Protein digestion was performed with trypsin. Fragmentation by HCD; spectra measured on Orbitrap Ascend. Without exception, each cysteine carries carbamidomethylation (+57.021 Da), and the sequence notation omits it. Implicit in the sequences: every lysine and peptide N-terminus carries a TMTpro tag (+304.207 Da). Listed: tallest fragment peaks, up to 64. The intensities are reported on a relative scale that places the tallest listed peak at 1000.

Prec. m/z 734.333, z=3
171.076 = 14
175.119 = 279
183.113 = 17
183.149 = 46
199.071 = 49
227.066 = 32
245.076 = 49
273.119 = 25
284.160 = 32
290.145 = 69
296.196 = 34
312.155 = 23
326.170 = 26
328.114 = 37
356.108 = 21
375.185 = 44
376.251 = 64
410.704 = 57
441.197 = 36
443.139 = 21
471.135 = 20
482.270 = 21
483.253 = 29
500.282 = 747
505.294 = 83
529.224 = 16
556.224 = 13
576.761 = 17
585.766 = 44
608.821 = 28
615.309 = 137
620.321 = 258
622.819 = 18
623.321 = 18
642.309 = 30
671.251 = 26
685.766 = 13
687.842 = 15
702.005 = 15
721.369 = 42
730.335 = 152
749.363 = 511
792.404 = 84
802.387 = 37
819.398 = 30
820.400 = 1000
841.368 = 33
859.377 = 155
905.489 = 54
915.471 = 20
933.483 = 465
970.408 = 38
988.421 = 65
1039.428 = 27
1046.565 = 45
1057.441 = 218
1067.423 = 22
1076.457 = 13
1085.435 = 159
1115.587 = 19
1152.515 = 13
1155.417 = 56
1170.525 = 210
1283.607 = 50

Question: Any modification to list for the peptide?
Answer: Yes. Modification list: phosphorylation on S8.

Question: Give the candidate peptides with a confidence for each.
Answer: {"AEDEALLS(ph)EEDDPIDR": "secure"}

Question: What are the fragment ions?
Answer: 175.119 y1 | 227.066 internal-ED-H2O | 245.076 internal-ED | 273.119 y2-NH3 | 290.145 y2 | 326.170 internal-DPI | 328.114 internal-DDP | 376.251 b1 | 441.197 internal-DDPI | 482.270 y4-H2O | 483.253 y4-NH3 | 500.282 y4 | 505.294 b2 | 529.224 y9-H3PO4++ | 585.766 y10-H3PO4++ | 615.309 y5 | 620.321 b3 | 642.309 y11-H3PO4++ | 721.369 a4 | 730.335 y6 | 749.363 b4 | 792.404 a5 | 802.387 b5-H2O | 820.400 b5 | 841.368 y7-H2O | 859.377 y7 | 905.489 a6 | 915.471 b6-H2O | 933.483 b6 | 970.408 y8-H2O | 988.421 y8 | 1046.565 b7 | 1057.441 y9-H3PO4 | 1115.587 b8-H3PO4 | 1155.417 y9 | 1170.525 y10-H3PO4 | 1283.607 y11-H3PO4

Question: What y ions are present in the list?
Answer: y1, y2, y4, y5, y6, y7, y8 and y9.

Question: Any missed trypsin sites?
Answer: There are none.